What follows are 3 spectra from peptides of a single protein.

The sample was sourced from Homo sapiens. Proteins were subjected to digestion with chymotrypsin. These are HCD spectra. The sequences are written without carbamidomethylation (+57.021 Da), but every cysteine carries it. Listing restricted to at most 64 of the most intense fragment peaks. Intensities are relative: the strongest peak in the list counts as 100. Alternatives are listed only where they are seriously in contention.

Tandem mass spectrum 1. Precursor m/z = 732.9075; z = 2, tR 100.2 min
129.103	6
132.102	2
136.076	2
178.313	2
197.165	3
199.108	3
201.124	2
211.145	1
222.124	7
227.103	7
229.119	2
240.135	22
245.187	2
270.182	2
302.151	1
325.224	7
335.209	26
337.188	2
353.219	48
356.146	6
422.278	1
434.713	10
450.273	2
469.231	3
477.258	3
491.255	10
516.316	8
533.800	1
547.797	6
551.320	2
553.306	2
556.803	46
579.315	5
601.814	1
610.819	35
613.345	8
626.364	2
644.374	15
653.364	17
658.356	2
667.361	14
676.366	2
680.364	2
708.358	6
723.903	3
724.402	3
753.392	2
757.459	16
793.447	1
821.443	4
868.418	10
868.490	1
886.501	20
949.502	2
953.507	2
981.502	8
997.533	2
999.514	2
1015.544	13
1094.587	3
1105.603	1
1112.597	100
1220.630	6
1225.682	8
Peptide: (pyro)-QKLPEEIQRDIL - 99%
Marked peaks: 132.10 [y(1)]; 199.11 [int. PE-CO]; 201.12 [int. DI-CO]; 211.15 [int. LP]; 222.12 [b(2)-H2O]; 227.10 [int. PE]; 229.12 [int. DI]; 240.14 [b(2)]; 245.19 [y(2)]; 325.22 [a(3)]; 335.21 [b(3)-H2O]; 353.22 [b(3)]; 356.15 [int. PEE]; 422.28 [a(4)]; 450.27 [b(4)]; 469.23 [int. LPEE]; 516.32 [y(4)]; 547.80 [y(9)-H2O++]; 551.32 [a(5)]; 553.31 [b(9)++]; 556.80 [y(9)++]; 579.32 [b(5)]; 601.81 [b(10)-H2O++]; 610.82 [b(10)++]; 613.35 [y(10)++]; 626.36 [y(5)-H2O]; 644.37 [y(5)]; 658.36 [b(11)-H2O++]; 667.36 [b(11)++]; 680.36 [a(6)]; 708.36 [b(6)]; 723.90 [precursor-H2O++]; 724.40 [precursor-NH3++]; 753.39 [int. PEEIQR]; 757.46 [y(6)]; 793.45 [a(7)]; 821.44 [b(7)]; 868.49 [y(7)-H2O]; 886.50 [y(7)]; 949.50 [b(8)]; 997.53 [y(8)-H2O]; 1015.54 [y(8)]; 1094.59 [y(9)-H2O]; 1105.60 [b(9)]; 1112.60 [y(9)]; 1220.63 [b(10)]; 1225.68 [y(10)]

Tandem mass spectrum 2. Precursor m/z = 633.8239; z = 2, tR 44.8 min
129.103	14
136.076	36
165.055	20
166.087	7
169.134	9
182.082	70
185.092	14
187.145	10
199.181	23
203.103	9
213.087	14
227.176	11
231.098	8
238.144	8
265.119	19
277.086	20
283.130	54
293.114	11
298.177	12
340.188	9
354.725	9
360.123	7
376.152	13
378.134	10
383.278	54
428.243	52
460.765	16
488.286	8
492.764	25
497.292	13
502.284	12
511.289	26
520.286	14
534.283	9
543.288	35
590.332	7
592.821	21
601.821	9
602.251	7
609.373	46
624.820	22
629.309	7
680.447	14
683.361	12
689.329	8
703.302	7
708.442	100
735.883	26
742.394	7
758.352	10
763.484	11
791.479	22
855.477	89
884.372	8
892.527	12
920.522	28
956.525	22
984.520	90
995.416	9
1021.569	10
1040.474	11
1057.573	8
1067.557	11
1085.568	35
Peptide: ILRPEVM(ox)ETY - 99%
Marked peaks: 136.08 [immonium Y]; 182.08 [y(1)]; 199.18 [a(2)]; 203.10 [int. ET-CO]; 213.09 [int. ET-H2O]; 227.18 [b(2)]; 231.10 [int. ET]; 265.12 [y(2)-H2O]; 277.09 [int. M(ox)E]; 283.13 [y(2)]; 354.73 [b(6)++]; 360.12 [int. M(ox)ET-H2O]; 376.15 [int. EVM(ox)]; 378.13 [int. M(ox)ET]; 383.28 [b(3)]; 428.24 [b(7)++]; 492.76 [b(8)++]; 534.28 [b(9)-H2O++]; 543.29 [b(9)++]; 602.25 [int. PEVM(ox)E]; 609.37 [b(5)]; 624.82 [precursor-H2O++]; 680.45 [a(6)]; 703.30 [int. PEVM(ox)ET]; 708.44 [b(6)]; 791.48 [b(7)-CH4SO]; 855.48 [b(7)]; 884.37 [y(7)]; 920.52 [b(8)-CH4SO]; 956.53 [a(8)]; 984.52 [b(8)]; 1021.57 [b(9)-CH4SO]; 1040.47 [y(8)]; 1057.57 [a(9)]; 1067.56 [b(9)-H2O]; 1085.57 [b(9)]

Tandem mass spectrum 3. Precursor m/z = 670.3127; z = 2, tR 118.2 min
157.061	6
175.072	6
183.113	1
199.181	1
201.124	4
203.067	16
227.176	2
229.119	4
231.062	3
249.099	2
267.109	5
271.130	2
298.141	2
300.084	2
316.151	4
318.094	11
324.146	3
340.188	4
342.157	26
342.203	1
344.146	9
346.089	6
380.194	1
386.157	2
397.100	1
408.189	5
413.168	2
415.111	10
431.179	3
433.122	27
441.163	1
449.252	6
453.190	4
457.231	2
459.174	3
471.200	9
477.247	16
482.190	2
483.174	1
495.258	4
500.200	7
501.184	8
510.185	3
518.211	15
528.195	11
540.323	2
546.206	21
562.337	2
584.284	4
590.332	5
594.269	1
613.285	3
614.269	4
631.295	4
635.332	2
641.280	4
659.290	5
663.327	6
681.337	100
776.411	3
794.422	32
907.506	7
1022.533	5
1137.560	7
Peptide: SDDDLLPLEHW - 99%
Marked peaks: 175.07 [a(2)]; 199.18 [int. LL-CO]; 201.12 [int. DL-CO]; 203.07 [b(2)]; 227.18 [int. LL]; 229.12 [int. DL]; 231.06 [int. DD]; 249.10 [int. EH-H2O]; 267.11 [int. EH]; 300.08 [b(3)-H2O]; 318.09 [b(3)]; 324.15 [y(2)-H2O]; 340.19 [int. PLE]; 342.16 [y(2)]; 342.20 [int. DLL]; 344.15 [int. DDL]; 346.09 [int. DDD]; 380.19 [int. LEH]; 415.11 [b(4)-H2O]; 433.12 [b(4)]; 453.19 [y(3)-H2O]; 457.23 [int. DDLL]; 459.17 [int. DDDL]; 471.20 [y(3)]; 477.25 [int. PLEH]; 518.21 [a(5)]; 528.20 [b(5)-H2O]; 546.21 [b(5)]; 584.28 [y(4)]; 631.30 [a(6)]; 641.28 [b(6)-H2O]; 659.29 [b(6)]; 663.33 [y(5)-H2O]; 681.34 [y(5)]; 776.41 [y(6)-H2O]; 794.42 [y(6)]; 907.51 [y(7)]; 1022.53 [y(8)]; 1137.56 [y(9)]

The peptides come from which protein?
Mannosyl-oligosaccharide 1,2-alpha-mannosidase IA (MAN1A1, P33908).

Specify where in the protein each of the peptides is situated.
QKLPEEIQRDIL (140-151), ILRPEVMETY (543-552), SDDDLLPLEHW (619-629).

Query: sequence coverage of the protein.
Coverage = 33/653 residues = 5%.